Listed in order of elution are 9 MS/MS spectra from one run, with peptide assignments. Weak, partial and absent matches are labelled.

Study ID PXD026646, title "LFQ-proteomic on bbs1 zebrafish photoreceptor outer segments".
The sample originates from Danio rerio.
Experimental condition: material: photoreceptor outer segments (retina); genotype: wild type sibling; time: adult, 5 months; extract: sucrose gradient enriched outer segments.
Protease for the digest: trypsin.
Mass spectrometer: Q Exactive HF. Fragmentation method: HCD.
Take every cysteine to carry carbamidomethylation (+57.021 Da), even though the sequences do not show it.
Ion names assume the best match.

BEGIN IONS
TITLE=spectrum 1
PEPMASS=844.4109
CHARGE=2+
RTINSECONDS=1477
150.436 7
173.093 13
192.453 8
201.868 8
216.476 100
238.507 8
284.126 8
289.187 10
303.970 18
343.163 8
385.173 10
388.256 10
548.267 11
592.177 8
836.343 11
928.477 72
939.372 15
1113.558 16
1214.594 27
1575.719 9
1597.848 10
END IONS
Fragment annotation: 289.187 -> y3+ +AAK | 388.256 -> y4+ +V | 928.477 -> y9+ | 1113.558 -> y11+ +GQ | 1214.594 -> y12+ +T | 173.093 -> b2+ +TA | 284.126 -> b3-H2O+ | 385.173 -> b4-H2O+ | 343.163 -> internal-NEV
Assignment: TAETATGQPAENEVAAK
Certainty: 90%
Close rivals: n/a
Elemental formula: C69H114N20O29
Theoretical neutral mass: 1686.8061 Da
Bond coverage: 6 of 16
From protein: Novel protein similar to human proliferation-associated 2G4 protein (PA2G4) (pa2g4a, Q8AW82)
Precursor neutral mass: 1686.807 Da

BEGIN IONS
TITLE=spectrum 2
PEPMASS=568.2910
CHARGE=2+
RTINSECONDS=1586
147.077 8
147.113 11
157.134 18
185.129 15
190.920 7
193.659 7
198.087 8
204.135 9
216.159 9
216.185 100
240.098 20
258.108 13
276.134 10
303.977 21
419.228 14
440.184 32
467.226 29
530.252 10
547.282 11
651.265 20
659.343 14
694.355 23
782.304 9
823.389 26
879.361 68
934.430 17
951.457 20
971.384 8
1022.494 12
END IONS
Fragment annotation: 147.113 -> y1+ +K | 204.135 -> y2+ +G | 419.228 -> y5+ +SGA | 547.282 -> y6+ +Q | 694.355 -> y7+ +F | 823.389 -> y8+ +E | 951.457 -> y9+ +Q | 1022.494 -> y10+ +A | 185.129 -> b2+ +LA | 530.252 -> y6-NH3+ | 934.430 -> y9-NH3+ | 467.226 -> y9-H2O++ | 157.134 -> a2+
Assignment: LAQEFQSGAGK
Certainty: 99%
Close rivals: n/a
Elemental formula: C49H78N14O17
Theoretical neutral mass: 1134.5669 Da
Bond coverage: 8 of 10
From protein: Carnitine O-palmitoyltransferase 2, mitochondrial (cpt2, Q5U3U3)
Precursor neutral mass: 1134.567 Da

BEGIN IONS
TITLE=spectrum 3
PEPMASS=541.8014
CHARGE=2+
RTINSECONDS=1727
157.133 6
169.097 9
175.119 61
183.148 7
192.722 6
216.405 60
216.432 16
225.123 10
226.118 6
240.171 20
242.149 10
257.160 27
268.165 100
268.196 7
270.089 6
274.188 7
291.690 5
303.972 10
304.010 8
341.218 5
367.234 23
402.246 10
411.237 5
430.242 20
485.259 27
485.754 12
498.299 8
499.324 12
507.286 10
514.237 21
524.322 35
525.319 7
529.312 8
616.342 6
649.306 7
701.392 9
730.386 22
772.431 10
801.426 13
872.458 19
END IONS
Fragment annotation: 175.119 -> y1+ +R | 430.242 -> y4+ +PAS | 529.312 -> y5+ +V | 616.342 -> y6+ +S | 730.386 -> y7+ +N | 801.426 -> y8+ +A | 872.458 -> y9+ +A | 485.259 -> y10++ +P | 183.148 -> a2+ | 268.165 -> internal-VPA
Assignment: LPAANSVPASR
Certainty: 99%
Close rivals: n/a
Elemental formula: C46H79N15O15
Theoretical neutral mass: 1081.5880 Da
Bond coverage: 8 of 10
From protein: Rabphilin-3A isoform X1 (rph3aa, A0AC58GL58)
Precursor neutral mass: 1081.588 Da

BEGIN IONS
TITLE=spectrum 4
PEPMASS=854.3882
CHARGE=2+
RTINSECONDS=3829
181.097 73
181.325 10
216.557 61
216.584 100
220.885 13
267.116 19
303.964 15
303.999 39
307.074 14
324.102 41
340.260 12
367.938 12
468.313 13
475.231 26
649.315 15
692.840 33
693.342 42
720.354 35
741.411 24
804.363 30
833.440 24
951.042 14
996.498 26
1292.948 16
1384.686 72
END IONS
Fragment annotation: 649.315 -> y7+ | 720.354 -> y8+ +A | 833.440 -> y9+ +I | 996.498 -> y10+ +Y | 1384.686 -> y14+ | 692.840 -> y14++ | 324.102 -> b2+ +YC | 693.342 -> y14++ iso1
Assignment: YCPSGFYIASGDVSGK
Certainty: 90%
Close rivals: n/a
Elemental formula: C76H110N18O25S
Theoretical neutral mass: 1706.7610 Da
Bond coverage: 5 of 15
From protein: WD repeat domain 1 (wdr1, Q7ZVQ3)
Precursor neutral mass: 1706.762 Da

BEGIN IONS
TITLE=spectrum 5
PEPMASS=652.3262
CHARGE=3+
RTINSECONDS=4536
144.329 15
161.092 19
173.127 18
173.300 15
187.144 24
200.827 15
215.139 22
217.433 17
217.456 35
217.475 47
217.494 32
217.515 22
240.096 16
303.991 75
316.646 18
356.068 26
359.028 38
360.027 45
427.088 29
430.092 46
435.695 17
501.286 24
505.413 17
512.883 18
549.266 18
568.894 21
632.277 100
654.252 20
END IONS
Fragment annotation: 632.277 -> y5+ | 316.646 -> y5++ | 435.695 -> b8++ | 549.266 -> b10++ +IN
Assignment: RATDPDDVINLIPACER
Certainty: 60%
Close rivals: n/a
Precursor neutral mass: 1953.957 Da

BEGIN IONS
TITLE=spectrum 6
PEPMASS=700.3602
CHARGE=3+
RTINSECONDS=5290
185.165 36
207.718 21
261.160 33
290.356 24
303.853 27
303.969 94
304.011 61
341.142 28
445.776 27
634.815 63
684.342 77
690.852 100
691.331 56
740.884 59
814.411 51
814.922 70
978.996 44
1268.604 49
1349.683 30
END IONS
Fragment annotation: 1268.604 -> y11+ | 684.342 -> y12++ +V | 740.884 -> y13++ +L | 814.411 -> y14++ +F | 978.996 -> y17++ +TDL | 341.142 -> b4-H2O+ | 261.160 -> internal-LF
Assignment: AATDLFLVYVDTGRTEEAK
Certainty: 90%
Close rivals: n/a
Elemental formula: C93H147N23O32
Theoretical neutral mass: 2098.0582 Da
Bond coverage: 5 of 18
From protein: Leucine-rich PPR motif-containing protein, mitochondrial (lrpprc, A0A8N1TT16)
Precursor neutral mass: 2098.059 Da

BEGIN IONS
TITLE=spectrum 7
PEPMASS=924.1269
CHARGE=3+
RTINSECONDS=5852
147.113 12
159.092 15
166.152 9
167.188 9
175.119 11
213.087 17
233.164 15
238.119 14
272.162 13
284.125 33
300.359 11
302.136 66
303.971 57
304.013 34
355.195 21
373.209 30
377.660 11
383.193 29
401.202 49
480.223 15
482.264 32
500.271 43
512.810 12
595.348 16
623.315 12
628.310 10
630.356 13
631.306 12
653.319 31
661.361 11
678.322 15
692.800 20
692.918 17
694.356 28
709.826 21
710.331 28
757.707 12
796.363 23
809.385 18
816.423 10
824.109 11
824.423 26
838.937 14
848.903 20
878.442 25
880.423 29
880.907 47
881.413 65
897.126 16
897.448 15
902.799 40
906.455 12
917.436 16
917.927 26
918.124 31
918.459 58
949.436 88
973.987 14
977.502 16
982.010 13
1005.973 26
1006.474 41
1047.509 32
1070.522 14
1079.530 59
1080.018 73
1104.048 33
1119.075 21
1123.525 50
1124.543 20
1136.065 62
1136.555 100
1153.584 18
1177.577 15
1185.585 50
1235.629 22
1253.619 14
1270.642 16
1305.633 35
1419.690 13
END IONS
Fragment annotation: 175.119 -> y1+ +R | 623.315 -> y5+ | 694.356 -> y6+ +A | 809.385 -> y7+ +D | 880.423 -> y8+ +A | 1123.525 -> y10+ +GW | 709.826 -> y13++ +TGH | 880.907 -> y17++ | 949.436 -> y18++ +H | 1005.973 -> y19++ +L | 1079.530 -> y20++ +F | 1136.065 -> y21++ +I | 1185.585 -> y22++ +V | 1270.642 -> y24++ +AV | 302.136 -> b3+ +ETA | 401.202 -> b4+ +V | 500.271 -> b5+ +V | 824.423 -> b16++ | 630.356 -> y6-CH4SO+ | 816.423 -> y8-CH4SO+ | 848.903 -> y17-CH4SO++ | 917.436 -> y18-CH4SO++ | 1047.509 -> y20-CH4SO++ | 1070.522 -> y20-H2O++ | 1104.048 -> y21-CH4SO++ | 1153.584 -> y22-CH4SO++ | 213.087 -> b2-H2O+ | 284.125 -> b3-H2O+ | 383.193 -> b4-H2O+ | 482.264 -> b5-H2O+ | 595.348 -> b6-H2O+ | 373.209 -> a4+ | 902.799 -> p-CH4SO+++ | 918.124 -> p-H2O+++ | 918.459 -> p-NH3+++ | 272.162 -> internal-TAV | 159.092 -> immonium W | 710.331 -> y13++ iso1 | 881.413 -> y17++ iso1 | 1006.474 -> y19++ iso1
Assignment: ETAVVIFLHGLGDTGHGWADAM(+15.99)TSIR
Certainty: 99%
Close rivals: n/a
Elemental formula: C122H188N34O38S
Theoretical neutral mass: 2769.3544 Da
Bond coverage: 15 of 25
From protein: Acyl-protein thioesterase 2 isoform X1 (lypla2, A0AC58HXN1)
Precursor neutral mass: 2769.359 Da

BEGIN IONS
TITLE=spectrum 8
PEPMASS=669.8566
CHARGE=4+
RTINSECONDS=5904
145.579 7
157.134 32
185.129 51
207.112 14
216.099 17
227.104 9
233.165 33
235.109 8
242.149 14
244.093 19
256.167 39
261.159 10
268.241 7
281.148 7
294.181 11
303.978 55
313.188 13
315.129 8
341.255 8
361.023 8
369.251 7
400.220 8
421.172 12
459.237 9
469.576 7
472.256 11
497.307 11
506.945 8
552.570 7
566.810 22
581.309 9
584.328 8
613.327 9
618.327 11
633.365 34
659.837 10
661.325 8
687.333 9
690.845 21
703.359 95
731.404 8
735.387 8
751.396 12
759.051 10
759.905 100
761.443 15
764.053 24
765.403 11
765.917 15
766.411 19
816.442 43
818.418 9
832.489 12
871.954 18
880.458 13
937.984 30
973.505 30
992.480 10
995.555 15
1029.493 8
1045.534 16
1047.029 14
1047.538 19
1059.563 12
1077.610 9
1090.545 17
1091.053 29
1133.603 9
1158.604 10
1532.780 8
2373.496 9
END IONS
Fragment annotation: 294.181 -> y2+ +FK | 633.365 -> y5+ +PEI | 761.443 -> y6+ +K | 832.489 -> y7+ +A | 995.555 -> y8+ +Y | 566.810 -> y9++ +H | 659.837 -> y11++ +AD | 703.359 -> y12++ +S | 759.905 -> y13++ +I | 506.945 -> y13+++ | 816.442 -> y14++ +L | 880.458 -> y15++ +Q | 937.984 -> y16++ +D | 973.505 -> y17++ +A | 1047.029 -> y18++ +F | 1090.545 -> y19++ +S | 185.129 -> b2+ +IA | 256.167 -> b3+ +A | 369.251 -> b4+ +L | 497.307 -> b5+ +Q | 731.404 -> b7+ +SF | 1045.534 -> b10+ +ADQ | 1158.604 -> b11+ +L | 751.396 -> y13-NH3++ | 871.954 -> y15-NH3++ | 157.134 -> a2+ | 341.255 -> a4+ | 207.112 -> internal-SF-CO | 216.099 -> internal-QS | 227.104 -> internal-PE | 233.165 -> internal-IF-CO | 235.109 -> internal-SF | 242.149 -> internal-LQ | 244.093 -> internal-DQ | 261.159 -> internal-IF | 313.188 -> internal-ALQ | 315.129 -> internal-ADQ | 400.220 -> internal-ALQS | 421.172 -> internal-SFAD | 1047.538 -> y18++ iso1 | 1091.053 -> y19++ iso1
Assignment: IAALQSFADQLISADHYAKPEIFK
Certainty: 99%
Close rivals: n/a
Elemental formula: C124H190N30O36
Theoretical neutral mass: 2675.3959 Da
Bond coverage: 18 of 23
From protein: Spectrin alpha chain, non-erythrocytic 1 (sptan1, A0A8M9PQF2)
Precursor neutral mass: 2675.397 Da

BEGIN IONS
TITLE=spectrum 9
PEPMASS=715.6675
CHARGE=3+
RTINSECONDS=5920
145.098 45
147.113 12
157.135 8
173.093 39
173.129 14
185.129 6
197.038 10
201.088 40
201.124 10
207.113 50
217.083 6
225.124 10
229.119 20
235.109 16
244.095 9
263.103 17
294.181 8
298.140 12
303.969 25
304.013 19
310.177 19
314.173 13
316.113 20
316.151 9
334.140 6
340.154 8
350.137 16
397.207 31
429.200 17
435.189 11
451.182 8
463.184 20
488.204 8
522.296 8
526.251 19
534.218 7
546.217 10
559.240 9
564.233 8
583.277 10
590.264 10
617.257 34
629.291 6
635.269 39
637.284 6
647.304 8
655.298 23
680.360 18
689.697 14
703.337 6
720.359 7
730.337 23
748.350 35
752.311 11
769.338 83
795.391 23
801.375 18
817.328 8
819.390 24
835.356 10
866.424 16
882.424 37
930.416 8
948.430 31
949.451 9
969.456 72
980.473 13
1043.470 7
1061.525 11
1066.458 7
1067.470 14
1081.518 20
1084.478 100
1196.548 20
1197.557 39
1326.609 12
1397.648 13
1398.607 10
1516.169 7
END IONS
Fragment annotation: 147.113 -> y1+ +K | 310.177 -> y2+ +Y | 397.207 -> y3+ +S | 526.251 -> y4+ +E | 655.298 -> y5+ +E | 769.338 -> y6+ +N | 882.424 -> y7+ +L | 969.456 -> y8+ +S | 1084.478 -> y9+ +D | 1197.557 -> y10+ +L | 1326.609 -> y11+ +E | 1397.648 -> y12+ +A | 173.093 -> b2+ +TA | 435.189 -> b4+ +FD | 564.233 -> b5+ +E | 635.269 -> b6+ +A | 748.350 -> b7+ +I | 819.390 -> b8+ +A | 948.430 -> b9+ +E | 1061.525 -> b10+ +L | 637.284 -> y5-H2O+ | 752.311 -> y6-NH3+ | 546.217 -> b5-H2O+ | 617.257 -> b6-H2O+ | 730.337 -> b7-H2O+ | 801.375 -> b8-H2O+ | 930.416 -> b9-H2O+ | 145.098 -> a2+ | 720.359 -> a7+ | 157.135 -> internal-AI-CO | 173.129 -> internal-SL-CO | 185.129 -> internal-AI | 201.088 -> internal-EA | 201.124 -> internal-SL | 217.083 -> internal-ES | 229.119 -> internal-LD | 244.095 -> internal-NE | 263.103 -> internal-FD | 298.140 -> internal-LDS-H2O | 314.173 -> internal-EAI | 316.113 -> internal-DEA | 316.151 -> internal-LDS | 334.140 -> internal-AFD | 429.200 -> internal-DEAI | 463.184 -> internal-AFDE
Assignment: TAFDEAIAELDSLNEESYK
Certainty: 99%
Close rivals: n/a
Elemental formula: C93H141N21O37
Theoretical neutral mass: 2143.9797 Da
Bond coverage: 16 of 18
From protein: Tyrosine 3-monooxygenase/tryptophan 5-monooxygenase activation protein, beta polypeptide like (ywhabl, Q6PC82)
Precursor neutral mass: 2143.981 Da
Likely also present: SFDTNADGTLDFK [z=2] - 235.109 -> b2+ | 294.181 -> y2+ | 350.137 -> b3+ | 451.182 -> b4+ | 522.296 -> y4+ | 680.360 -> y6+ | 795.391 -> y7+ | 866.424 -> y8+ | 980.473 -> y9+ | 1081.518 -> y10+ | 1196.548 -> y11+